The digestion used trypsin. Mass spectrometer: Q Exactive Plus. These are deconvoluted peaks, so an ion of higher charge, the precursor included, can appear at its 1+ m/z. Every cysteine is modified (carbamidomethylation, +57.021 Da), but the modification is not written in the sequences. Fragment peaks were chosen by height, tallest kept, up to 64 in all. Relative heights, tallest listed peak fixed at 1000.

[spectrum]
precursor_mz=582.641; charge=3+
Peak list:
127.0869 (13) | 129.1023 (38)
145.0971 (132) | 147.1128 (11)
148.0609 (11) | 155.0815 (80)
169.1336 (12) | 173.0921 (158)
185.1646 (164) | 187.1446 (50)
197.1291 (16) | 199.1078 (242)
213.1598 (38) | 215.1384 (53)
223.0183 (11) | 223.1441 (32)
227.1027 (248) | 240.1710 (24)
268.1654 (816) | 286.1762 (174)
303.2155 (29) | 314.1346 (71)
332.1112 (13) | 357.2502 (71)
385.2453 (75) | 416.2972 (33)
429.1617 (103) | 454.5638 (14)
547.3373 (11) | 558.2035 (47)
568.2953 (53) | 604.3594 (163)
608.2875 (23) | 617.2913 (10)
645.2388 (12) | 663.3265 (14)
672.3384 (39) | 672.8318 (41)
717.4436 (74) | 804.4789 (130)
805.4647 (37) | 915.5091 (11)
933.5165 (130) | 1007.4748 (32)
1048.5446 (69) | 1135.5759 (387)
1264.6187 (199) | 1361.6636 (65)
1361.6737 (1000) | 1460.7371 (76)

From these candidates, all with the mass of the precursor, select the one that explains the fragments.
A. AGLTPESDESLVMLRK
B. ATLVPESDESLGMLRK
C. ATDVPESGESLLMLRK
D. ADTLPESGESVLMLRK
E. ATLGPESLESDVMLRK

B fits best. b and y ions matched to peaks: 4 for A, 17 for B, 5 for C, 4 for D and 7 for E.

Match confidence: 0.99
Peak annotations: y12 1361.6737 | b3-H2O 268.1654 | y10 1135.5759 | internal-PE 227.1027 | internal-PE-CO 199.1078 | y11 1264.6187 | b3 286.1762 | internal-LV-CO 185.1646 | y5 604.3594 | b2 173.0921 | a2 145.0971 | y8 933.5165 | y7 804.4789 | internal-PESD 429.1617 | b2-H2O 155.0815 | y13 1460.7371 | b4 385.2453 | y6 717.4436 | a4 357.2502 | internal-PES 314.1346 | y9 1048.5446 | y10^2 568.2953 | internal-TL 215.1384 | internal-TL-CO 187.1446 | internal-PESDE 558.2035 | y12-NH3^2 672.8318 | y12-H2O^2 672.3384 | internal-LV 213.1598 | y1-H2O 129.1023 | y3 416.2972 | y2 303.2155 | internal-VP 197.1291 | internal-ESD 332.1112 | internal-VP-CO 169.1336 | internal-PESDES 645.2388 | y8-H2O 915.5091 | y4 547.3373 | y1 147.1128